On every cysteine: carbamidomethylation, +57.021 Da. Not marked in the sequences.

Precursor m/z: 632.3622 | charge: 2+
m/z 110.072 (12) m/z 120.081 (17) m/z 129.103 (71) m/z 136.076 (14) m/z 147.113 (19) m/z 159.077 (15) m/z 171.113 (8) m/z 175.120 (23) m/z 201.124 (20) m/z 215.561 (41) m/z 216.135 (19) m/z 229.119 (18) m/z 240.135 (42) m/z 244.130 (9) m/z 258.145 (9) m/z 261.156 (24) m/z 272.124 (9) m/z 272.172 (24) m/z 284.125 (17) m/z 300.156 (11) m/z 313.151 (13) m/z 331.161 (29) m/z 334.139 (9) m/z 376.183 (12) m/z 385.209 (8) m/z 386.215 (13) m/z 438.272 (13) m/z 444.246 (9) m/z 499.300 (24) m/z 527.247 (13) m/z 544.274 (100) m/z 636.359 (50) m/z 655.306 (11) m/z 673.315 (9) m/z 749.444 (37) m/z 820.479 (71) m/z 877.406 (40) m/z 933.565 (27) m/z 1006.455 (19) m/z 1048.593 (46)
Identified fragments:
110.072  Imm-H
175.120  y1
201.124  DI-CO internal
216.135  b2
229.119  DI internal
244.130  KD internal
258.145  b5^2+
272.172  y2
300.156  DIA internal
313.151  b3-H2O
331.161  b3
386.215  y3
444.246  b4
499.300  y4
636.359  y5
749.444  y6
820.479  y7
933.565  y8
1048.593  y9
Best candidate: SKDIALHLNPR, probability 99%
PTMs: none
Chemical formula: C55H94N18O16
Calculated monoisotopic mass: 1262.7095 Da
Bond coverage: 9 of 10
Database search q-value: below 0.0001
Species: Homo sapiens
Measured neutral mass: 1262.710 Da
Order not shown by the fragments: S1-K2
Looks chimeric with: GTVEGFEPADNK/2 at m/z 632.30, with y1 147.113, b2 159.077, y2 261.156, y3 376.183, y5 544.274, y6 673.315, y8 877.406, y9 1006.455

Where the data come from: The protease used was trypsin. The experiment used HCD for fragmentation.